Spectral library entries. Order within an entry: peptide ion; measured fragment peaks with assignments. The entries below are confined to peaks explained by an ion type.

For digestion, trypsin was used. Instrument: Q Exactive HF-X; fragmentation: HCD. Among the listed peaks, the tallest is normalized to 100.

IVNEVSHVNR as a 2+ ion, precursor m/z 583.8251
[110.074,12%] (imm(H))
[175.122,9%] (y1)
[185.167,100%] (a2)
[213.162,49%] (b2)
[289.166,7%] (y2)
[327.207,9%] (b3)
[343.167,12%] (int. VNE)
[456.253,9%] (b4)
[477.745,27%] (y8++)
[518.771,10%] (y9-NH3++)
[525.297,18%] (y4)
[527.280,16%] (y9++)
[575.306,21%] (parent-NH3++)
[612.330,43%] (y5)
[711.401,28%] (y6)
[840.444,16%] (y7)
[954.486,61%] (y8)
[975.512,7%] (b9-NH3)
Confidence: 0.99

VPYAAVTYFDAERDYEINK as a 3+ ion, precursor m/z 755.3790
[120.083,20%] (imm(F))
[129.104,41%] (y1-H2O)
[130.088,9%] (y1-NH3)
[136.077,38%] (imm(Y))
[147.115,25%] (y1)
[169.136,44%] (a2)
[197.131,51%] (b2)
[207.116,12%] (int. YA-CO)
[233.132,75%] (int. PY-CO)
[235.111,15%] (int. YA)
[242.153,7%] (int. AAV)
[244.132,13%] (y2-NH3)
[261.127,53%] (int. PY)
[261.159,54%] (y2)
[272.138,7%] (int. RD)
[306.149,17%] (int. YAA)
[332.165,52%] (int. PYA)
[360.195,17%] (b3)
[374.242,21%] (y3)
[403.200,33%] (int. PYAA)
[431.234,13%] (b4)
[474.277,9%] (a5)
[502.273,32%] (b5)
[569.290,16%] (y9++)
[601.338,6%] (b6)
[666.357,11%] (y5)
[700.335,7%] (y11++)
[722.354,59%] (y18+++)
[781.869,17%] (y12++)
[832.395,46%] (y13++)
[881.930,42%] (y14++)
[917.449,57%] (y15++)
[952.968,100%] (y16++)
[1034.500,76%] (y17++)
[1083.028,17%] (y18++)
[1137.571,8%] (y9)
[1562.724,7%] (y12)
Confidence: 0.99

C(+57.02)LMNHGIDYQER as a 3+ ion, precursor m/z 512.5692
[102.057,10%] (imm(E))
[104.055,11%] (imm(M))
[110.073,33%] (imm(H))
[133.045,25%] (a1)
[136.078,100%] (imm(Y))
[175.121,44%] (y1)
[246.130,84%] (a2)
[304.166,8%] (y2)
[320.128,13%] (b5-NH3++)
[383.152,8%] (int. MNH)
[432.226,13%] (y3)
[509.248,38%] (y8++)
[566.272,11%] (y9++)
[595.291,28%] (y4)
[623.277,17%] (y10-NH3++)
[631.790,28%] (y10++)
[688.335,15%] (y11++)
[710.319,39%] (y5)
[823.403,11%] (y6)
[880.426,41%] (y7)
Confidence: 0.99